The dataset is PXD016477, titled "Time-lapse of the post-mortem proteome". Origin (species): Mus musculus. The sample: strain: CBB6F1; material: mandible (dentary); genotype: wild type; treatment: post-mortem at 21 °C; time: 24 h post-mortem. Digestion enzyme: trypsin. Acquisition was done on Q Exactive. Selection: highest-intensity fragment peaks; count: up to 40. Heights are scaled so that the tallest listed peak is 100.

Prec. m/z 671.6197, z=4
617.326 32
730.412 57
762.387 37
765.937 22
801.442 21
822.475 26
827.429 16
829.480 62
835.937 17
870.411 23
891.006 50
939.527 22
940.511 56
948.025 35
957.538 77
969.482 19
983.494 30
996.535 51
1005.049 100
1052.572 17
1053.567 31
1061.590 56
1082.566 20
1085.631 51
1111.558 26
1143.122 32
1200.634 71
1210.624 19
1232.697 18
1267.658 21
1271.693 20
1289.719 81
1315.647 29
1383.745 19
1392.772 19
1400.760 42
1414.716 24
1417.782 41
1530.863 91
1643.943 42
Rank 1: LAVDYLNNHLLQGFKQVLNQIDK (99%)
Formula: C122H195N33O35 | Theoretical neutral mass: 2682.4493 Da | Matched intensity: 73% | Cleavages seen: 16 of 22 | From protein: Alpha-2-HS-glycoprotein (Ahsg, P29699) | Residues: 43-65 | Protein's organism: Mus musculus | Measured neutral mass: 2682.450 Da
Annotated peaks: 617.33 -> y5; 730.41 -> y6; 829.48 -> y7; 957.54 -> y8; 1085.63 -> y9; 1232.70 -> y10; 1289.72 -> y11; 1417.78 -> y12; 1530.86 -> y13; 765.94 -> y13++; 1643.94 -> y14; 822.48 -> y14++; 891.01 -> y15++; 948.03 -> y16++; 1005.05 -> y17++; 1061.59 -> y18++; 1143.12 -> y19++; 1200.63 -> y20++; 939.53 -> y8-H2O; 940.51 -> y8-NH3; 1400.76 -> y12-NH3; 996.54 -> y17-NH3++